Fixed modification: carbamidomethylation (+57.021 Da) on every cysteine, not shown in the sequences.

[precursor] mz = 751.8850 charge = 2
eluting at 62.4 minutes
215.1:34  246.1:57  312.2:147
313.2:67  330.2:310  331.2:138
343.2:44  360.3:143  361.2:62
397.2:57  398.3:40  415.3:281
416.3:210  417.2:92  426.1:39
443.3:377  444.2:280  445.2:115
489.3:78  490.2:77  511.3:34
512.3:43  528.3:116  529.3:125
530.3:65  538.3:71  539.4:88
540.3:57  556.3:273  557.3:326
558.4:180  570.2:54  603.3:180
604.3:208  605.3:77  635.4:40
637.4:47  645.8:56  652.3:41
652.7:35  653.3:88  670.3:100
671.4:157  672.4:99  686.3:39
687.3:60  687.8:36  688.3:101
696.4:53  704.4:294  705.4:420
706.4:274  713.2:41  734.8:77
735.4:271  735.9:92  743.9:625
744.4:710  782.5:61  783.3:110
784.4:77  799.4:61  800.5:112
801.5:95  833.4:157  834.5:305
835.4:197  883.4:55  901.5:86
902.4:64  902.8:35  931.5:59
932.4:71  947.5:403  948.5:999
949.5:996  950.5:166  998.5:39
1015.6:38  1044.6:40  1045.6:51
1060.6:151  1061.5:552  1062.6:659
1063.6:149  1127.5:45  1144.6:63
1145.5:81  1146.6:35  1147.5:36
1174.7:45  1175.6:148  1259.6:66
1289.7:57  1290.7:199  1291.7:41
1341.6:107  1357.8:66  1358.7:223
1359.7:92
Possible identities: {"LTDIINETNENVK": 0.99}
Modified residues: none
Calculated mass: 1501.7624 Da
Mass error: -4.6 ppm
Matched intensity: 24%
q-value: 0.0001
Protein's organism: Prymnesium parvum
Fragment matches: 215.1 (b2), 246.1 (y2), 312.2 (b3-H2O), 330.2 (b3), 343.2 (y3-NH3), 360.3 (y3), 415.3 (a4), 443.3 (b4), 489.3 (y4), 528.3 (a5), 538.3 (b5-H2O), 539.4 (b5-NH3), 556.3 (b5), 603.3 (y5), 652.3 (b6-H2O), 653.3 (b6-NH3), 670.3 (b6), 687.3 (y6-NH3), 704.4 (y6), 782.5 (b7-NH3), 799.4 (b7), 833.4 (y7), 883.4 (b8-NH3), 947.5 (y8), 1060.6 (y9)

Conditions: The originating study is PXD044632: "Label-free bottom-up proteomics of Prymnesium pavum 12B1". Sample: Prymnesium parvum. Sample conditions: strain: 12B1; material: lyophilized cell pellet; extract: tryptic peptides (urea/SDS lysate). The proteins underwent trypsin digestion. Fragmentation was carried out by CID, with Orbitrap Fusion as the instrument. The fragment scans are low resolution (about ±0.5 m/z).